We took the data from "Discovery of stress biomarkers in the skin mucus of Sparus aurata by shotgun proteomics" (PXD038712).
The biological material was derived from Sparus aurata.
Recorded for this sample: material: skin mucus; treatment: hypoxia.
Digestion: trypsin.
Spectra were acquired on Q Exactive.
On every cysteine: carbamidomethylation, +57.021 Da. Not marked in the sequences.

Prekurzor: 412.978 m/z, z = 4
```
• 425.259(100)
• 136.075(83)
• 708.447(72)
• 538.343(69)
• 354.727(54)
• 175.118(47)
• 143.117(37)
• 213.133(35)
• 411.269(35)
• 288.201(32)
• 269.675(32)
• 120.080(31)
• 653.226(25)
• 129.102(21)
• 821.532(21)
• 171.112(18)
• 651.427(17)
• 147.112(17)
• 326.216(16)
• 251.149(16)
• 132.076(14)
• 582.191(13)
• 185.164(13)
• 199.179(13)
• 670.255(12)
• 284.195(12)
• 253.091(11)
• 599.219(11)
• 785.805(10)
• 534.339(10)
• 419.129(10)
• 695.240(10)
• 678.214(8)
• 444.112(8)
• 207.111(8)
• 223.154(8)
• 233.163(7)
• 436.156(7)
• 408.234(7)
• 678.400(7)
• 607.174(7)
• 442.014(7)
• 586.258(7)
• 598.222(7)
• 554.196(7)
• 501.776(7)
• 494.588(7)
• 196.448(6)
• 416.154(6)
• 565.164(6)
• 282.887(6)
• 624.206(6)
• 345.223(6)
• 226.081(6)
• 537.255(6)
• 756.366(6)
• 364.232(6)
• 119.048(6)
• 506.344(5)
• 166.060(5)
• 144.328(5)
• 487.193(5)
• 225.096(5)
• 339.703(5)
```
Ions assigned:
- y1, 175.118
- y2, 288.201
- y3, 425.259
- y3^2, 213.133
- y4, 538.343
- y4^2, 269.675
- y5, 651.427
- y5^2, 326.216
- y6, 708.447
- y6^2, 354.727
- y7, 821.532
- y7^2, 411.269
- y3-NH3, 408.234
- b2-H2O, 225.096
- b2-NH3, 226.081
- AV-CO internal, 143.117
- AV internal, 171.112
- IH-CO internal, 223.154
- IH internal, 251.149
- DH internal, 253.091
- AVL internal, 284.195
- LIH internal, 364.232
- DHY internal, 416.154
- DHYA internal, 487.193
- imm(Y), 136.075
Possible identities:
  NQDHYAVLGLIHLR 99%
Modifications: none | Monoisotopic mass: 1647.8845 Da | Intensity explained: 67% | Bonds covered: 7 of 13 | Protein's organism: Sparus aurata | Precursor neutral mass: 1647.883 Da | Order not shown by the fragments: N1-V7